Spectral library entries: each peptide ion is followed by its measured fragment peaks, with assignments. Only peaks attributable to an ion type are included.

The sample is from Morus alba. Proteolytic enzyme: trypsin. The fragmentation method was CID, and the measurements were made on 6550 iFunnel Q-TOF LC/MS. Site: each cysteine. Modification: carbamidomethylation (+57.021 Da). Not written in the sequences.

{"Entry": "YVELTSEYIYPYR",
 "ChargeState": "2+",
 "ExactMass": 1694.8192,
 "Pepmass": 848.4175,
 "ions": [[235.142,100,"a2"],[435.234,92,"y3"],[1191.575,68,"y9"],[392.182,64,"b3"],[1090.519,64,"y8"],[598.300,58,"y4"],[136.074,46,"immonium Y"],[72.079,46,"immonium V"],[263.136,42,"b2"],[1003.485,30,"y7"],[175.117,30,"y1"],[675.328,26,"b6-H2O"],[839.919,24,"precursor-NH3++"],[711.378,22,"y5"],[588.293,20,"b5-H2O"],[1433.687,19,"y11"],[839.403,19,"precursor-H2O++"],[215.139,19,"internal-LT"],[418.210,18,"y3-NH3"],[874.434,16,"y6"],[70.064,12,"immonium P"],[86.096,12,"immonium L/I"]]}
Probability: 99%